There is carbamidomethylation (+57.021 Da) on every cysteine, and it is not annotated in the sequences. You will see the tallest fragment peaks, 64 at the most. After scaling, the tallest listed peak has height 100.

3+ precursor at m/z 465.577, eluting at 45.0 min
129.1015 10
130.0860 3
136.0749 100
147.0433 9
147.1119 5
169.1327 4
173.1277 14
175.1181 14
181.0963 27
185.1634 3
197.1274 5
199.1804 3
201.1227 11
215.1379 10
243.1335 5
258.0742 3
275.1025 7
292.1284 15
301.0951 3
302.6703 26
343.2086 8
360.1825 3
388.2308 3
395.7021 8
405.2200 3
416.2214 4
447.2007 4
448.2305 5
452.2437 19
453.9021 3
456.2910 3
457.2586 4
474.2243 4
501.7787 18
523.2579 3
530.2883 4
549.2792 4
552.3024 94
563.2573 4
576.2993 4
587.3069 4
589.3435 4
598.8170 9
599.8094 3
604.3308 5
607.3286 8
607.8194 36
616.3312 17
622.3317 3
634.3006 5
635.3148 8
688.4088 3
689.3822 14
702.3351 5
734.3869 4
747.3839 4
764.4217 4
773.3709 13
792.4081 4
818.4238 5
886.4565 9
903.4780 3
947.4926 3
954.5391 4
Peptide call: YQTVIADICRR - very strong
Modified residues: only the fixed ones
Elemental formula: C59H99N19O18S
Theoretical neutral mass: 1393.7136 Da
Source protein: Squalene synthase (FDFT1, P37268)
Species: Homo sapiens
Precursor neutral mass: 1393.709 Da
Ion assignments: 136.0749 = immonium Y, 173.1277 = internal TV-CO, 175.1181 = y1+, 201.1227 = internal TV, 275.1025 = b2-NH3+, 292.1284 = b2+, 302.6703 = y4++, 360.1825 = y5++, 395.7021 = y6++, 452.2437 = y7++, 474.2243 = y3-NH3+, 501.7787 = y8++, 552.3024 = y9++, 587.3069 = y4-NH3+, 604.3308 = y4+, 607.3286 = y10-H2O++, 607.8194 = y10-NH3++, 616.3312 = y10++, 702.3351 = y5-NH3+, 886.4565 = b8-H2O+, 903.4780 = y7+

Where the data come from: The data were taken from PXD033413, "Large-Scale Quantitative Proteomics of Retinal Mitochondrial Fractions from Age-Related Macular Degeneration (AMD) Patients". The sample was taken from Homo sapiens. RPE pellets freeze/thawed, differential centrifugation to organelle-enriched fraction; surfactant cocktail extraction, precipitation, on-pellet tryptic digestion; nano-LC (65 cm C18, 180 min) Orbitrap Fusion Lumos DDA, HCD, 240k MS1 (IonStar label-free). Recorded for this sample: material: retinal pigment epithelium, organelle-enriched fraction; clinical group: no AMD (Minnesota Grading System stage 1). Digestion: trypsin. The peptides were measured on Orbitrap Fusion Lumos.